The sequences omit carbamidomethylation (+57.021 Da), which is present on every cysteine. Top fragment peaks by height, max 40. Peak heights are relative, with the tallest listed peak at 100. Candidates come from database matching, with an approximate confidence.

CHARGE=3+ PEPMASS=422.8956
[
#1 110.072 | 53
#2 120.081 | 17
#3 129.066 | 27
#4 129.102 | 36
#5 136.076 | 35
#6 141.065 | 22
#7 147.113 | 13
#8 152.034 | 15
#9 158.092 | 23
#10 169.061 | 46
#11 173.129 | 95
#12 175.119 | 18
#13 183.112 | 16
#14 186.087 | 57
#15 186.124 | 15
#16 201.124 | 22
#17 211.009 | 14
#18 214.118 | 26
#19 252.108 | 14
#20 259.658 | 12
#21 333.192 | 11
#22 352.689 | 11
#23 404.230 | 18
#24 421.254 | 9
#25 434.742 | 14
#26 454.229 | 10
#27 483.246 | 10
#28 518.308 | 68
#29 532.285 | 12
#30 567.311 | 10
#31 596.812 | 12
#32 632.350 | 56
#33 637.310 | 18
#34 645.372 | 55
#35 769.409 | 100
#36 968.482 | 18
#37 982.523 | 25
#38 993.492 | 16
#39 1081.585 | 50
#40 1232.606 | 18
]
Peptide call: GQVNVHNPFVR, very strong
Mods: none; Calculated monoisotopic mass: 1265.6629 Da; Mass error: +1.6 ppm; Explained intensity: 59%; Cleavages seen: 9 of 10; Protein match: Vitellogenin (NEMVEDRAFT_v1g205229, A7S177); Protein positions: 968-978; Taxon: Nematostella vectensis; Measured neutral mass: 1265.665 Da; Peptide ends: one end was not made by the enzyme
Peak labels:
110.072 imm H
120.081 imm F
158.092 a2
169.061 b2-NH3
175.119 y1
186.087 b2
186.124 internal VN-CO
214.118 internal VN
252.108 internal HN
259.658 y4++
404.230 y3-NH3
421.254 y3
434.742 y7++
483.246 y8-NH3++
518.308 y4
596.812 y10-NH3++
632.350 y5
769.409 y6
982.523 y8
993.492 b9
1081.585 y9

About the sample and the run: Origin (species): Nematostella vectensis. Proteins were proteolysed with trypsin. Source instrument: Q Exactive. Multiply charged fragments may be listed at their singly charged m/z, since the data were charge-deconvoluted.